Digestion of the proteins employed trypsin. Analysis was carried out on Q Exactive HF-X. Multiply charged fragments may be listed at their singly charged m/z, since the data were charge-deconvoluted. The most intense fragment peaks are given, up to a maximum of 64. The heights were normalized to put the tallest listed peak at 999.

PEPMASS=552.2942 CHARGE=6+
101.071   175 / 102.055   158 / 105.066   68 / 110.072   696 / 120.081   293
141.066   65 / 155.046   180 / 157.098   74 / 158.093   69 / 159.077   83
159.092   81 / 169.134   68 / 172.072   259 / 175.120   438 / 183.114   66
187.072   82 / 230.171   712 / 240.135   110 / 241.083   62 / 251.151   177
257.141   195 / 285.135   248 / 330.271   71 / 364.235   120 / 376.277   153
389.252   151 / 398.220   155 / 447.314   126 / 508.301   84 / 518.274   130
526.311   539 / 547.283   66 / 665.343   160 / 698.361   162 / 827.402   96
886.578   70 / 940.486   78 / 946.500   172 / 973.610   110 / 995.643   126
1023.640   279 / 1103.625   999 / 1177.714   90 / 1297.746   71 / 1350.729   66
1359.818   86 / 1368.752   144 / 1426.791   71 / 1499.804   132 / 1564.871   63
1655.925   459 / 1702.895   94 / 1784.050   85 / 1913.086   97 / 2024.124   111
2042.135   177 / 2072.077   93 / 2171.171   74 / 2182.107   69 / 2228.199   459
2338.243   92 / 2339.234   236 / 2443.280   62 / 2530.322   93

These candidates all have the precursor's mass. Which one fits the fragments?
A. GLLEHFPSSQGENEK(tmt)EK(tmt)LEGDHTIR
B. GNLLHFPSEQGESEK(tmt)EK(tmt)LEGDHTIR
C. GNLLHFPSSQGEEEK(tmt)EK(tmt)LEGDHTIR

C (GNLLHFPSSQGEEEK(tmt)EK(tmt)LEGDHTIR). For the b and y ions, the match counts are 10 for A, 13 for B and 16 for C.

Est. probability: 99%
Annotated peaks: 175.12 y1 +R, 389.25 y3 +TI, 526.31 y4 +H, 698.36 y6 +GD, 827.40 y7 +E, 940.49 y8 +L, 1297.75 y9 +K(tmt), 1426.79 y10 +E, 1784.05 y11 +K(tmt), 1913.09 y12 +E, 2042.14 y13 +E, 2171.17 y14 +E, 2228.20 y15 +G, 2443.28 y17 +SQ, 2530.32 y18 +S, 172.07 b2 +GN, 158.09 y1-NH3, 508.30 y4-H2O, 2024.12 y13-H2O, 2338.24 y16-H2O, 2339.23 y16-NH3, 155.05 b2-NH3, 518.27 b5-NH3, 665.34 b6-NH3, 159.08 internal GE-CO, 187.07 internal GE, 251.15 internal LH, 257.14 internal HF-CO, 285.14 internal HF, 364.24 internal LLH, 398.22 internal LHF, 973.61 internal EK(tmt)EK(tmt), 101.07 immonium Q, 102.06 immonium E, 110.07 immonium H, 120.08 immonium F, 230.17 intact tag